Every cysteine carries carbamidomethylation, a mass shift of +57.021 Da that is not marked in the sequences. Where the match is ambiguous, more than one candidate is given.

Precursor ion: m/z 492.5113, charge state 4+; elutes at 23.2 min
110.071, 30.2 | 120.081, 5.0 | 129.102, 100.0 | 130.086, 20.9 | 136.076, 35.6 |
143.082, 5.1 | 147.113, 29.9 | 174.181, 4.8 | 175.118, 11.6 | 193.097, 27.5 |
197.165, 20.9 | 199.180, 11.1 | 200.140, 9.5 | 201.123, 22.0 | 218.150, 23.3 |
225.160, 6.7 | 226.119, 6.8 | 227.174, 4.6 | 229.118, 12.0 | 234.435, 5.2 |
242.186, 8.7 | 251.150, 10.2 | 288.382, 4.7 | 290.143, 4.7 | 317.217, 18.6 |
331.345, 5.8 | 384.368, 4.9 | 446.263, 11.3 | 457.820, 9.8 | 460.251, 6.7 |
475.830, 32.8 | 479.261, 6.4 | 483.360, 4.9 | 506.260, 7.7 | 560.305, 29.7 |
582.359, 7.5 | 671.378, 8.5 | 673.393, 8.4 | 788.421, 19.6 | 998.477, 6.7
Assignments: 147.113 -> y1, 218.150 -> y2, 317.217 -> y3, 446.263 -> y4, 560.305 -> y5, 673.393 -> y6, 788.421 -> y7, 242.186 -> b2, 483.360 -> b4, 129.102 -> y1-H2O, 130.086 -> y1-NH3, 200.140 -> y2-H2O, 201.123 -> y2-NH3, 225.160 -> b2-NH3, 110.071 -> imm. H
Best candidate: KIIKDGEQHEDLNEVAK selected as M+1
Match probability: 90%
PTMs: none
Monoisotopic mass: 1965.0167 Da
Cleavages seen: 9 of 16
Species: Homo sapiens
Measured neutral mass: 1966.016 Da (M+1 peak)

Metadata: The analysed material came from Homo sapiens. Peptides were generated by digestion with trypsin. Ions fragmented via HCD.